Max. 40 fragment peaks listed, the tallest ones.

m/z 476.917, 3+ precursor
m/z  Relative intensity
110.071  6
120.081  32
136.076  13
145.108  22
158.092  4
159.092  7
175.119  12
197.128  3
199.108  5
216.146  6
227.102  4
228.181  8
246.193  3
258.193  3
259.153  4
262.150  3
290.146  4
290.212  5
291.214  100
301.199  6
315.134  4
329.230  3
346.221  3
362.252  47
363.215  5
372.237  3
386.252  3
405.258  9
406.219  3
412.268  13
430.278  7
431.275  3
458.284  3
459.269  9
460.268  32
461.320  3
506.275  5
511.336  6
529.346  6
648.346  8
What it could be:
- (itraq4)-LFQDFQMLSR (99%)
Mods: an iTRAQ 4-plex tag on the N-terminus; Elemental formula: C62[13C]3H101N16[15N]O17S; Bonds covered: 6 of 9; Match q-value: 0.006; Organism: Mus musculus
Annotation:
ion	m/z
imm. F	120.081
tag ion	145.108
y1-NH3	158.092
y1	175.119
b1	258.193
y2	262.150
b2	405.258
y4	506.275
b4	648.346

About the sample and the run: The origin of the sample is Mus musculus. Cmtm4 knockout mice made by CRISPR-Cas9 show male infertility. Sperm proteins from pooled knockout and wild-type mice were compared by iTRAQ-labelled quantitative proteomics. Experimental condition: material: sperm; itraq mix: Cmtm4 knockout and wild type. Proteins were digested with trypsin. What were the spectra measured on? Q Exactive.